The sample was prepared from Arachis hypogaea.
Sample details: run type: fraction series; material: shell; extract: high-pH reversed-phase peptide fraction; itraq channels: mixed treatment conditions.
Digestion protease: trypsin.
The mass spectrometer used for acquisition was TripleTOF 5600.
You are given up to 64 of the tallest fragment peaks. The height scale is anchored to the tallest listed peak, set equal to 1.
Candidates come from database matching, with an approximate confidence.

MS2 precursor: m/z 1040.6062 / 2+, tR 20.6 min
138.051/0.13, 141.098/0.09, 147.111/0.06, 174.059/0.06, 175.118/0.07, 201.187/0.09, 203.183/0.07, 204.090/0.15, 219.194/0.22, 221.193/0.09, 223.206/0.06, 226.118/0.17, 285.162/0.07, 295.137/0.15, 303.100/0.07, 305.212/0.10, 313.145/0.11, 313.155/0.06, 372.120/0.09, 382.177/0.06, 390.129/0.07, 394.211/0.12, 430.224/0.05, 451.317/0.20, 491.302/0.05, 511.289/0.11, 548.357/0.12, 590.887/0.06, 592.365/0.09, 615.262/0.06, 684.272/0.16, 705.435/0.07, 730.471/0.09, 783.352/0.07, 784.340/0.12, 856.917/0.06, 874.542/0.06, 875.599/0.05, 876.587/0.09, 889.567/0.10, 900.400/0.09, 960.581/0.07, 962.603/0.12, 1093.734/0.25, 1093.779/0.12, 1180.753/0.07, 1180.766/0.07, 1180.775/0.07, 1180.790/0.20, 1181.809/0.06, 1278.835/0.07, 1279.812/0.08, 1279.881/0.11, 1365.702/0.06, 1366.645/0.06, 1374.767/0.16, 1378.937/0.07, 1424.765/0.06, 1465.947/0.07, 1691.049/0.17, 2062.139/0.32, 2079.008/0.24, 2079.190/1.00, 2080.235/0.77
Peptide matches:
* [+42.0106]-MESPQSVVSPLK[+304.2054]K[+304.2054] (confidence 99%)
Formula: C78[13C]14H158N22[15N]2O27S
Monoisotopic mass: 2079.1859 Da
Error: +5.7 ppm
Backbone bonds with an ion: 9 of 12
Neutral mass: 2079.198 Da
Order not shown by the fragments: P4-Q5, P10-K12
Assigned peaks:
138.051/0.13 n/a, 141.098/0.09 n/a, 147.111/0.06 n/a, 174.059/0.06 b1, 175.118/0.07 n/a, 201.187/0.09 n/a, 203.183/0.07 n/a, 204.090/0.15 n/a, 219.194/0.22 n/a, 221.193/0.09 n/a, 223.206/0.06 n/a, 226.118/0.17 n/a, 285.162/0.07 n/a, 295.137/0.15 n/a, 303.100/0.07 b2, 305.212/0.10 intact tag, 313.145/0.11 n/a, 313.155/0.06 n/a, 372.120/0.09 b3-H2O, 382.177/0.06 n/a, 390.129/0.07 b3, 394.211/0.12 n/a, 430.224/0.05 n/a, 451.317/0.20 y1, 491.302/0.05 n/a, 511.289/0.11 int. PQSVV, 548.357/0.12 n/a, 590.887/0.06 n/a, 592.365/0.09 n/a, 615.262/0.06 n/a, 684.272/0.16 b6-H2O, 705.435/0.07 n/a, 730.471/0.09 int. SPLK[+304.2054], 783.352/0.07 n/a, 784.340/0.12 n/a, 856.917/0.06 n/a, 874.542/0.06 n/a, 875.599/0.05 n/a, 876.587/0.09 n/a, 889.567/0.10 y11(2+), 900.400/0.09 b8, 960.581/0.07 n/a, 962.603/0.12 n/a, 1093.734/0.25 y4, 1093.779/0.12 n/a, 1180.753/0.07 n/a, 1180.766/0.07 n/a, 1180.775/0.07 n/a, 1180.790/0.20 y5, 1181.809/0.06 n/a, 1278.835/0.07 n/a, 1279.812/0.08 n/a, 1279.881/0.11 y6, 1365.702/0.06 n/a, 1366.645/0.06 n/a, 1374.767/0.16 n/a, 1378.937/0.07 y7, 1424.765/0.06 n/a, 1465.947/0.07 y8, 1691.049/0.17 y10, 2062.139/0.32 n/a, 2079.008/0.24 n/a, 2079.190/1.00 n/a, 2080.235/0.77 n/a